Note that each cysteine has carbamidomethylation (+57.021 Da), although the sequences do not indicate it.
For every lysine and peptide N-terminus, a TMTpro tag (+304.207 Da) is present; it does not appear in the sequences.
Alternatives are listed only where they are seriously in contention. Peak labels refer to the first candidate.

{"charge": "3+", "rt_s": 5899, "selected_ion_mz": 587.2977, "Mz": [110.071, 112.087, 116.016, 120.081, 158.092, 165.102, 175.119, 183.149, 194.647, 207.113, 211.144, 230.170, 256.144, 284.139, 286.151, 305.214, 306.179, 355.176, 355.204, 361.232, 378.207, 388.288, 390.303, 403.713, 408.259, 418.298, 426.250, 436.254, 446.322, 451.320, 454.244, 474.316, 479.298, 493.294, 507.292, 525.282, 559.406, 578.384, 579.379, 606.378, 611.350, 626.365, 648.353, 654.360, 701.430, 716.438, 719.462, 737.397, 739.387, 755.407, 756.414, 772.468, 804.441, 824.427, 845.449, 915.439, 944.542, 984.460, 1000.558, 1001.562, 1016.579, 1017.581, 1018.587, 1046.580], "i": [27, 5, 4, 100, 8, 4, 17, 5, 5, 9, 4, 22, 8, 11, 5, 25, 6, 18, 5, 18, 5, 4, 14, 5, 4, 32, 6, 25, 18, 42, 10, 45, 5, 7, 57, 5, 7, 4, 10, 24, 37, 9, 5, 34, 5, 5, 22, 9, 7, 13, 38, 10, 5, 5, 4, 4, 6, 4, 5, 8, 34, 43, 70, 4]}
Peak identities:
y1	451.32
y2	611.35
y2^2	306.18
y4	845.45
b1	436.25
b2	507.29
b3	654.36
b4	755.41
b5	915.44
b4-H2O	737.40
b6-H2O	984.46
a1	408.26
a2	479.30
a3	626.37
imm(F)	120.08
tag ion	305.21
Peptide candidates:
  MAFTCSFCK 99%
Formula: C65[13C]14H124N14[15N]4O20S3
Calculated monoisotopic mass: 1758.8753 Da
Precursor mass error: -2.3 ppm
Intensity explained: 37%
Neutral mass: 1758.871 Da
Order taken from the database: S6-F7

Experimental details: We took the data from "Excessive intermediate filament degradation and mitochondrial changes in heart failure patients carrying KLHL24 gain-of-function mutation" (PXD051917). The sample is from Homo sapiens. Cardiomyocytes were lysed in SDS, reduced, alkylated, digested with trypsin, labelled with TMTpro, pooled and split into 20 high-pH fractions. FFPE heart tissue was digested label-free. Both were run on nanoLC C18 with Orbitrap Exploris 480 DDA. Proteolysis was carried out with trypsin. These are HCD spectra acquired on Orbitrap Exploris 480.